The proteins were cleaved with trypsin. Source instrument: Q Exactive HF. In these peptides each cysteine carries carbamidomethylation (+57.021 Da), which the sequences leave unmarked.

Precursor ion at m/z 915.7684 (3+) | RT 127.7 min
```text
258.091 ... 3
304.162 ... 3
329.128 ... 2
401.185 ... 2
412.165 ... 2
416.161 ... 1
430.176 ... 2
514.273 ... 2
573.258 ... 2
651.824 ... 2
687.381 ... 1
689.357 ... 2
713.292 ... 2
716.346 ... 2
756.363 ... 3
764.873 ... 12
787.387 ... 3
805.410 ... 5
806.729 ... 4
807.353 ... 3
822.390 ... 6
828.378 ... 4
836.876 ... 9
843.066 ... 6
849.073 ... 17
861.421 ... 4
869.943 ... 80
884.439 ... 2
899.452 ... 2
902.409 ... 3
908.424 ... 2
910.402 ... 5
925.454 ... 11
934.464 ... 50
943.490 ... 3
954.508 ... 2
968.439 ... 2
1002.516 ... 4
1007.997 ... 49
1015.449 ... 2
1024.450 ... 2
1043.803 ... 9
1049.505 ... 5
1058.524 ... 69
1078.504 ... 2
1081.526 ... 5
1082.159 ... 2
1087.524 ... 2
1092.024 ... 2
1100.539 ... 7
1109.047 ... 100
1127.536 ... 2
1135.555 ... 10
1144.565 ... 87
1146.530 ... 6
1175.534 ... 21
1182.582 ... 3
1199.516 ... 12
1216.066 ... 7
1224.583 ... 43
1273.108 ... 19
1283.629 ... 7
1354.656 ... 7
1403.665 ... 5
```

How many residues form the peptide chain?
The peptide is 23 residues long.

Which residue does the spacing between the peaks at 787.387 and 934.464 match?
They sit 147.077 apart, and that matches phenylalanine (F) (residue mass 147.068).

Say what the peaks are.
1109.047 -> y18^2, 1144.565 -> y19^2, 869.943 -> y14^2, 1058.524 -> y17^2, 934.464 -> y7, 1007.997 -> y16^2, 1224.583 -> y20^2, 1273.108 -> y21^2, 849.073 -> y21^3, 764.873 -> y12^2, 925.454 -> y15-18^2, 1135.555 -> y19-18^2, 1216.066 -> y20-17^2, 1100.539 -> y18-17^2, 861.421 -> y14-17^2, 258.091 -> int(PC), 756.363 -> y12-17^2, 787.387 -> y6, 304.162 -> y2, 716.346 -> y11^2, 651.824 -> y10^2, 329.128 -> int(PCA), 430.176 -> int(PCAT), 713.292 -> b7-18, 416.161 -> int(SPCA)

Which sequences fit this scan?
[Acetyl]-ASPCATTFEPLPERPDFPKEEER - very high, 99%